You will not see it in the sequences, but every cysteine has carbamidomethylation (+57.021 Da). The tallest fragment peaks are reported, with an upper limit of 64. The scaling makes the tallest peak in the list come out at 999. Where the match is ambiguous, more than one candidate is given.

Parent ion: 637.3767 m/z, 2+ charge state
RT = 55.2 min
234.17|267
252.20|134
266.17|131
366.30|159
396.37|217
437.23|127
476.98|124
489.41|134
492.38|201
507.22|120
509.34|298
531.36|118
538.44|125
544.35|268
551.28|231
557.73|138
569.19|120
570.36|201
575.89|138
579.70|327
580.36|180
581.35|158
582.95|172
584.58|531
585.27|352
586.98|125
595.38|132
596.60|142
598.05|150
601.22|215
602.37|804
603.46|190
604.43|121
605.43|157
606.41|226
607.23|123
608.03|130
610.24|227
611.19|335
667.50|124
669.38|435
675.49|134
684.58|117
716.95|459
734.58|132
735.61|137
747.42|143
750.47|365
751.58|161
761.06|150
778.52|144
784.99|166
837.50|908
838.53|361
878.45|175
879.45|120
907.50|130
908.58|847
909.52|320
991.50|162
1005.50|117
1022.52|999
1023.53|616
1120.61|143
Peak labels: 1022.52 is y9; 837.50 is y7; 908.58 is y8; 1023.53 is y9 isotope; 750.47 is y6; 838.53 is y7 isotope; 579.70 is y10^2+; 909.52 is y8 isotope; 509.34 is y4; 234.17 is b2-18; 396.37 is y3; 878.45 is b8; 991.50 is b9; 751.58 is y6 isotope; 366.30 is b3; 747.42 is b7-18; 252.20 is b2; 266.17 is y2-17; 437.23 is b4; 507.22 is b5-17; 879.45 is b8 isotope
Leading candidate: DK[Label:13C(6)15N(2)]NASLQLLQK[Label:13C(6)15N(2)], probability 99%
Modified residues: a heavy SILAC label on K2 and a heavy SILAC label on K11; Mass error: +1.3 ppm; Bonds covered: 8 of 10; From protein: Pleckstrin homology-like domain family B member 1 (PHLDB1, Q86UU1); Residues: 872-882; Protein's organism: Homo sapiens; Precursor neutral mass: 1272.739 Da; Order not fixed by the main ion series: L6-Q7, Q10-K11

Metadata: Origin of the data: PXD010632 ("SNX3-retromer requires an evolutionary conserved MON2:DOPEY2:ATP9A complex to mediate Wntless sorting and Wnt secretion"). The biological material was derived from Homo sapiens. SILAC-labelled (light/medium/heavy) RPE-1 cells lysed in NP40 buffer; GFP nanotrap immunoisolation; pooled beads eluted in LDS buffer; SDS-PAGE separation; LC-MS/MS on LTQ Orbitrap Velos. The sample: strain: RPE-1; material: cell lysate; extract: GFP nanotrap immunoprecipitation; silac channels: GFP (light), GFP-SNX3 (medium), GFP-SNX12 (heavy). Proteolysis was carried out with trypsin. Instrument: LTQ Orbitrap Velos (fragmentation by CID). Expect fragment mass errors of up to 0.5 m/z.